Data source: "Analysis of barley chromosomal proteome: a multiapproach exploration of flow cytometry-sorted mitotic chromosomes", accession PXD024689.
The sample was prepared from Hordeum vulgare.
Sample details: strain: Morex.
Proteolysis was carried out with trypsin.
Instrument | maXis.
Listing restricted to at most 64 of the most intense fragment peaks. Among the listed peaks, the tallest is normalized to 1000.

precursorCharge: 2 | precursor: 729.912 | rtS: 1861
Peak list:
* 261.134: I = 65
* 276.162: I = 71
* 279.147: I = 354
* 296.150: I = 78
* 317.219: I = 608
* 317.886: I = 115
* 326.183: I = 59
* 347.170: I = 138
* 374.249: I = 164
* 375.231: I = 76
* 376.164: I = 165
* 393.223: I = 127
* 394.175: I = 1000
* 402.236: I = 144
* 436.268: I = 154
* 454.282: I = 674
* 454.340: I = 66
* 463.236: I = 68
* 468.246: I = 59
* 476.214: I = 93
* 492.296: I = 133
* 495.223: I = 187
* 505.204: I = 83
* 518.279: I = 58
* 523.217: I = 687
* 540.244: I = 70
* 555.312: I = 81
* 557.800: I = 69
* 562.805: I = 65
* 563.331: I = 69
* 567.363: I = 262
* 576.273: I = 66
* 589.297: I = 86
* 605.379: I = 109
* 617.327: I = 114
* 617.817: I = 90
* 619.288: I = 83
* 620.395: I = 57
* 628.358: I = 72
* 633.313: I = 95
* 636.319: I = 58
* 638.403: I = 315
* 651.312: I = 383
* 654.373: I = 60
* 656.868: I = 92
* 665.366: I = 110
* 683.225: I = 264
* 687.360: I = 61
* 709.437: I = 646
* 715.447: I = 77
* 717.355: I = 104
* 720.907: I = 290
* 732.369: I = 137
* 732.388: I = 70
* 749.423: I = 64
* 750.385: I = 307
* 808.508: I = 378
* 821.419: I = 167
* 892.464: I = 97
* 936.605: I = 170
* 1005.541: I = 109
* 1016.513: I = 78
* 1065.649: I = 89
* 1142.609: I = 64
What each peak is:
m/z 317.219: y(3)
m/z 454.282: y(4)
m/z 567.363: y(5)
m/z 638.403: y(6)
m/z 709.437: y(7)
m/z 808.508: y(8)
m/z 936.605: y(9)
m/z 1065.649: y(10)
m/z 279.147: b(2)
m/z 394.175: b(3)
m/z 523.217: b(4)
m/z 651.312: b(5)
m/z 750.385: b(6)
m/z 821.419: b(7)
m/z 892.464: b(8)
m/z 1005.541: b(9)
m/z 1142.609: b(10)
m/z 436.268: y(4)-H2O
m/z 261.134: b(2)-H2O
m/z 376.164: b(3)-H2O
m/z 505.204: b(4)-H2O
m/z 732.369: b(6)-H2O
m/z 562.805: b(10)-H2O++
m/z 495.223: a(4)
m/z 720.907: precursor-H2O++
Assignment: (fo)-HLDEKVAALHLGK (80%); alternatively other (20%)
Precursor neutral mass: 1457.809 Da